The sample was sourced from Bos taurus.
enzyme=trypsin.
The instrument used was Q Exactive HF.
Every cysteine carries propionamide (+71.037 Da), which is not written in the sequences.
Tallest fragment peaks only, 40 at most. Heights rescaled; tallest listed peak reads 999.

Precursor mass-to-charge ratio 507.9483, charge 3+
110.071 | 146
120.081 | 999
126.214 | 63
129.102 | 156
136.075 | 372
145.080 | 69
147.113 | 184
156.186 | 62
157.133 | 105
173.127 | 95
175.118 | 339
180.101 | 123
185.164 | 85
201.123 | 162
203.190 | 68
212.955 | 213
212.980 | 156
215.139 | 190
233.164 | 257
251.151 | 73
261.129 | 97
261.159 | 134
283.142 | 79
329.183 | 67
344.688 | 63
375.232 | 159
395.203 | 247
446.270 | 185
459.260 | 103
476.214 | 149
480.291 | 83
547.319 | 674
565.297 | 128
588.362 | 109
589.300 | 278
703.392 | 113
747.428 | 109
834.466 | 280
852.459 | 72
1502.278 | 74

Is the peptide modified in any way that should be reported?
Yes. The peptide carries the following: oxidation on M2.

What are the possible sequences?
{"LM[+15.9949]SQIVSSITASLR": 0.99}

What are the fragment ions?
y1 175.12
y3 375.23
y4 446.27
y5 547.32
y7 747.43
y8 834.47
b2 261.13
b4 476.21
b5 589.30
int SQI 329.18

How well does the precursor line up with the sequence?
The calculated m/z is 507.9484, so the error is -0.1 ppm.

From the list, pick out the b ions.
b2, b4 and b5.